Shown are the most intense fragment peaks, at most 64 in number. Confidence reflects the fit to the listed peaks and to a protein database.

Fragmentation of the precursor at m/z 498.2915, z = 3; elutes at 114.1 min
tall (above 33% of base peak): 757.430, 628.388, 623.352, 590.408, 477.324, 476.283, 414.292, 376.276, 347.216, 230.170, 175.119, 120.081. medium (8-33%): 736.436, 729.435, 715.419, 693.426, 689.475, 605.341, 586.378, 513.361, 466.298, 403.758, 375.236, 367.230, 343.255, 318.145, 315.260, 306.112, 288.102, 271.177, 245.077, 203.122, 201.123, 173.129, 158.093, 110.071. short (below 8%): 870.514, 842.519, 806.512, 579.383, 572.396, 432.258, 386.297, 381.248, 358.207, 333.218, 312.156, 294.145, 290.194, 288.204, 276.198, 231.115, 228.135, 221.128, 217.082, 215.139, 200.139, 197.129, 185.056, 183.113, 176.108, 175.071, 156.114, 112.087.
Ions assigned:
175.12	y1 +R
288.20	y2 +L
375.24	y3 +S
476.28	y4 +T
623.35	y5 +F
736.44	y6 +L
343.26	b1 +(tmt)-I
414.29	b2 +A
513.36	b3 +V
628.39	b4 +D
757.43	b5 +E
870.51	b6 +L
158.09	y1-17
271.18	y2-17
358.21	y3-17
605.34	y5-18
315.26	a1
386.30	a2
729.44	a5
842.52	a6
173.13	SL-28 internal
183.11	SL-18 internal
201.12	SL internal
217.08	DE-28 internal
245.08	DE internal
112.09	immonium R-17
120.08	immonium F
230.17	intact tag
Hits:
#1 (tmt)-IAVDELFTSLR: 0.99
Intensity explained: 59%
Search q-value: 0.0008
Species: Homo sapiens
Stretches of unproven order: none

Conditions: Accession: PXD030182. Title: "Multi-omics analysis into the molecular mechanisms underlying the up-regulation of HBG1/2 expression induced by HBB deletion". Biological source: Homo sapiens. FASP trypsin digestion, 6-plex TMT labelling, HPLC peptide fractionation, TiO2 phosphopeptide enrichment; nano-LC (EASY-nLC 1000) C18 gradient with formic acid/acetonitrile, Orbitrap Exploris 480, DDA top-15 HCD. Recorded for this sample: strain: HUDEP2; material: cells; mixed conditions: wild type and HBB knockout. Digestion: trypsin. Fragment ions were generated by HCD.